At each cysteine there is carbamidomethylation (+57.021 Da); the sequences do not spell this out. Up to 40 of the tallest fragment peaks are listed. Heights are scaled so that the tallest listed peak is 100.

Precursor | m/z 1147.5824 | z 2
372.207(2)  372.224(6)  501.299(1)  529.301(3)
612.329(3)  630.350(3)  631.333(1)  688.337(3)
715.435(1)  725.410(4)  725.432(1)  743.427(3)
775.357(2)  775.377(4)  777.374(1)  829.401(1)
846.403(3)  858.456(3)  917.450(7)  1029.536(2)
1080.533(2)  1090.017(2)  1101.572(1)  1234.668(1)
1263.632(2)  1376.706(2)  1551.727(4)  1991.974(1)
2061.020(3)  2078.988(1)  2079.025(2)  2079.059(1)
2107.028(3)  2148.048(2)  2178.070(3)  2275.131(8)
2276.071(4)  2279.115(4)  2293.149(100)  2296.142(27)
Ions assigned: y3 +PQK = 372.224; y5 +CV = 631.333; y6 +G = 688.337; y7 +S = 775.377; y8 +A = 846.403; y9 +A = 917.450; y19 = 1991.974; y20 +S = 2079.025; b5 = 529.301; b6 +T = 630.350; b7 +L = 743.427; b8 +N(+0.98) = 858.456; b10 +GN = 1029.536; b12 +AY = 1263.632; b13 +I = 1376.706; y8-NH3 = 829.401; y20-H2O = 2061.020; b6-H2O = 612.329; b7-H2O = 725.410; a7 = 715.435; parent = 2293.149
Hits:
  ITSQVTLN(+0.98)GNAYIAASGCVPQK selected as M+1	good, 90%
Mods: deamidation on N8; Molecular formula: C98H161N27O34S; Calculated mass: 2292.1420 Da; Stretches of unproven order: I1-T2, Q4-V5, G9-N10, A11-Y12, C18-V19, P20-K22

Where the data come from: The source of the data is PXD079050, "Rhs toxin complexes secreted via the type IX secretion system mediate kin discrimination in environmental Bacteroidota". Species of origin: Chryseobacterium nematophagum. Conditions of this sample: material: culture supernatant (secreted proteins); genotype: wild type; time: overnight culture; extract: TCA precipitation. Proteins were subjected to digestion with trypsin. Mass spectrometer: timsTOF HT.